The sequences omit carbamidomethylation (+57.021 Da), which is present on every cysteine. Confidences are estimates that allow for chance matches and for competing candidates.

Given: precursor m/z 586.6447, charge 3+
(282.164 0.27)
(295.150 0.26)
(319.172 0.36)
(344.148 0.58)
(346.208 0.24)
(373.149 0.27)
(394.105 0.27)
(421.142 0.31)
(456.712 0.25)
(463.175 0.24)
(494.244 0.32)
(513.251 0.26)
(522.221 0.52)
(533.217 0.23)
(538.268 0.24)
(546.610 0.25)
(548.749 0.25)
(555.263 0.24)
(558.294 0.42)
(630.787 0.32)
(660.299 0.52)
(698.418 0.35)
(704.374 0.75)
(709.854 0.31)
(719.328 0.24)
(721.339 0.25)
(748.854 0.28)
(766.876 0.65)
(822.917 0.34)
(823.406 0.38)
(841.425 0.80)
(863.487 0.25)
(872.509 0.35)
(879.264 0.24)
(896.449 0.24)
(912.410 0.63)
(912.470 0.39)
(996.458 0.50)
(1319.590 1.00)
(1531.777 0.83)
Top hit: ILLVDEYAHSNAIGSR
How sure: very high
Competing matches: none close
Modifications: none
Molecular formula: C77H124N22O25
Calculated monoisotopic mass: 1756.9108 Da
Precursor mass error: +0.8 ppm
Bonds covered: 8 of 15
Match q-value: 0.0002
Protein: histidine kinase (kdpD, A0A0H3C8H5)
Organism: Caulobacter vibrioides
Residues the ladder does not order: L3-V4, D5-E6, S10-I13, G14-R16
Fragment ions:
y3 319.17
internal VDE 344.15
y10^2 538.27
y12^2 660.30
y7 704.37
y15^2 822.92
y8-H2O 823.41
y8 841.43
y9 912.47
y12 1319.59
y14 1531.78

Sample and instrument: The biological material was derived from Caulobacter vibrioides NA1000. Conditions of this sample: strain: NA1000; material: whole cells. Enzymatic digestion was performed using trypsin. Instrument for these spectra: timsTOF Pro.